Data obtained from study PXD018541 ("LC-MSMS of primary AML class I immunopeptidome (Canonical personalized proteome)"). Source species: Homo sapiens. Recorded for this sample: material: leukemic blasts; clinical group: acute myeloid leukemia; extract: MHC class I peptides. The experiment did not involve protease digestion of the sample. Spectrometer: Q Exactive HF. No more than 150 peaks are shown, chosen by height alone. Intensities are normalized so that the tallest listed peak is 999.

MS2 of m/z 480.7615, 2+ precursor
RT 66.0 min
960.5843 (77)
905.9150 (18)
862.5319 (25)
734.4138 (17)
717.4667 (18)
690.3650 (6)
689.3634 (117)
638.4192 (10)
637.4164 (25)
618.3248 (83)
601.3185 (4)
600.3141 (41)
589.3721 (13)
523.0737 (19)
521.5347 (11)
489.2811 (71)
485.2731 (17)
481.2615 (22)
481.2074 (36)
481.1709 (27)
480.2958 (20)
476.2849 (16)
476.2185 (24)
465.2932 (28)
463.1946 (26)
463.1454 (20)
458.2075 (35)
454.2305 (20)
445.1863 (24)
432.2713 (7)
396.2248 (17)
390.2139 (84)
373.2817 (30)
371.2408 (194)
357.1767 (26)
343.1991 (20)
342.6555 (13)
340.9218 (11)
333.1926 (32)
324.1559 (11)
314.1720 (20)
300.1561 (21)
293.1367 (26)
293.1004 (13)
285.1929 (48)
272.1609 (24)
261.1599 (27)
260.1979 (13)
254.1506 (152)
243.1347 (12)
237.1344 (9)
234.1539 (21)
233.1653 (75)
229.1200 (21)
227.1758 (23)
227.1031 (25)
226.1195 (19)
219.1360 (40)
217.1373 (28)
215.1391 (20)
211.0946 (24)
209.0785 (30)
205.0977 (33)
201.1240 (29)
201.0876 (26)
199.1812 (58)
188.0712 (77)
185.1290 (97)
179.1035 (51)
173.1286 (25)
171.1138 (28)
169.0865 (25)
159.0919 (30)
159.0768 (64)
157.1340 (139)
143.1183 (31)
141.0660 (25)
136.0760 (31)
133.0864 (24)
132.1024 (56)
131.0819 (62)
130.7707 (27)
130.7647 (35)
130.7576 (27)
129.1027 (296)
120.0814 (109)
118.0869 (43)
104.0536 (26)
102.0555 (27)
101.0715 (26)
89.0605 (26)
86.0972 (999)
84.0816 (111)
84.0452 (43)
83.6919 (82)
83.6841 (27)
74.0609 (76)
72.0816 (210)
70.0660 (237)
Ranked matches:
1. GTIAEVGKW - confident
Modified residues: none; Molecular formula: C44H69N11O13; Calculated mass: 959.5076 Da; Share of listed intensity explained: 46%; Bonds covered: 7 of 8; Taxon: Homo sapiens; Observed mass: 959.508 Da; Stretches of unproven order: G1-T2
Fragment matches:
| m/z | ion |
|---|---|
| 72.08 | Imm-V |
| 74.06 | Imm-T |
| 84.05 | Imm-E-H2O |
| 84.08 | Imm-K-NH3 |
| 86.10 | Imm-L/I |
| 102.06 | Imm-E |
| 131.08 | a2 |
| 141.07 | b2-H2O |
| 159.08 | b2 |
| 159.09 | Imm-W |
| 205.10 | y1 |
| 254.15 | b3-H2O |
| 272.16 | b3 |
| 285.19 | internal VGK |
| 300.16 | internal AEV |
| 314.17 | internal IAE |
| 333.19 | y2 |
| 343.20 | b4 |
| 357.18 | internal AEVG |
| 390.21 | y3 |
| 454.23 | b5-H2O |
| 489.28 | y4 |
| 600.31 | y5-H2O |
| 601.32 | y5-H2O M+1 |
| 618.32 | y5 |
| 689.36 | y6 |
| 690.37 | y6 M+1 |